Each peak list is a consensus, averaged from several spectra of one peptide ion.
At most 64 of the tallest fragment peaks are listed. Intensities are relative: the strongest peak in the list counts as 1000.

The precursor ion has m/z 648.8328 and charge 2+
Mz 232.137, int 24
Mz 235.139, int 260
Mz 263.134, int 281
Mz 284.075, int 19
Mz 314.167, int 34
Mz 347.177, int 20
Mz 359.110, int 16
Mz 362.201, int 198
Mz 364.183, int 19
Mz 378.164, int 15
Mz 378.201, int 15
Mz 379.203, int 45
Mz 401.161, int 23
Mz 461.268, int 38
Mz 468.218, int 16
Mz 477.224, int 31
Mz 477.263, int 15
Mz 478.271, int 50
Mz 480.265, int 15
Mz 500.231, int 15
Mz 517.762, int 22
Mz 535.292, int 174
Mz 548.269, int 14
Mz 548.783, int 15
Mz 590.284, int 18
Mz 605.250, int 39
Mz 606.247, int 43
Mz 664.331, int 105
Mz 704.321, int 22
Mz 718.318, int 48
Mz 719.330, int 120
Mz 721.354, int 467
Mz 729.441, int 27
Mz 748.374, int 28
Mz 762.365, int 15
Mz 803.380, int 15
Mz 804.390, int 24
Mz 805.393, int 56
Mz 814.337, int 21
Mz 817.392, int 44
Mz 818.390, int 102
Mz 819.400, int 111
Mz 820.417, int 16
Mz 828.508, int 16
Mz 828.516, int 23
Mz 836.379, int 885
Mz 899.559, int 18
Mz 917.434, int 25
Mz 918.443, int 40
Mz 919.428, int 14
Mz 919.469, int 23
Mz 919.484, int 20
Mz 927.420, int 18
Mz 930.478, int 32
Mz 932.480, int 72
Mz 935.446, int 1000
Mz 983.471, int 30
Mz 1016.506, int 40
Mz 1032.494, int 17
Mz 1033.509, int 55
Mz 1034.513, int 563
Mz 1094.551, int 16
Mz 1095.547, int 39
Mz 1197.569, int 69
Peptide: VYVVDGEGVFGR
Posterior probability: 99%
Chemical formula: C59H89N15O18 | Calculated monoisotopic mass: 1295.6510 Da | Explained intensity: 78% | Order taken from the database: G11-R12
Peak assignments:
| m/z | ion |
|---|---|
| 232.137 | y2 |
| 379.203 | y3 |
| 478.271 | y4 |
| 535.292 | y5 |
| 664.331 | y6 |
| 721.354 | y7 |
| 836.379 | y8 |
| 935.446 | y9 |
| 468.218 | y9++ |
| 1034.513 | y10 |
| 517.762 | y10++ |
| 1197.569 | y11 |
| 263.134 | b2 |
| 362.201 | b3 |
| 461.268 | b4 |
| 762.365 | b7 |
| 918.443 | b9 |
| 704.321 | y7-NH3 |
| 917.434 | y9-H2O |
| 1016.506 | y10-H2O |
| 590.284 | y11-H2O++ |
| 235.139 | a2 |
| 314.167 | VVD internal |
| 359.110 | DGEG internal |
| 401.161 | VDGE internal |
| 477.224 | YVVD internal |

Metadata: The sample under study is from Zea mays. These are CID spectra.